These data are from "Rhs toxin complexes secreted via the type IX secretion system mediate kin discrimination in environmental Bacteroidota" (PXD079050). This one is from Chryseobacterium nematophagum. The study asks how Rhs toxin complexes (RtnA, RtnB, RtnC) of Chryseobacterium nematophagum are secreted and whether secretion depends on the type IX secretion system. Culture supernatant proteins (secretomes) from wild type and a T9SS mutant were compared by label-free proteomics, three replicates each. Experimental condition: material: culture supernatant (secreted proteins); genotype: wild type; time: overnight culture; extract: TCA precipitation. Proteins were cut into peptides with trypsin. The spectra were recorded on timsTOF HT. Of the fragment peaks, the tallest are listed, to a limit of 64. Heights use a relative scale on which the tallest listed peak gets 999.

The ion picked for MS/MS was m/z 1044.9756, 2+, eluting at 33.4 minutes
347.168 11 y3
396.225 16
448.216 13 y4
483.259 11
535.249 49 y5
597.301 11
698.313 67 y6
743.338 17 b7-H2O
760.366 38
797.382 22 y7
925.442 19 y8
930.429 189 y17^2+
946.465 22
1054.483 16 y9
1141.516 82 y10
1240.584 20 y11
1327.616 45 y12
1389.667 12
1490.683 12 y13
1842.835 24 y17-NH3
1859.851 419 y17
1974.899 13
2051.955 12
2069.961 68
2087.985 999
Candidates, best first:
1. LN(deam)PASNYSVSEQVYSTGDR at M+1 - 55%
2. LNPASN(deam)YSVSEQVYSTGDR at M+1 - 35%
Observed mass: 2087.937 Da (M+1 peak)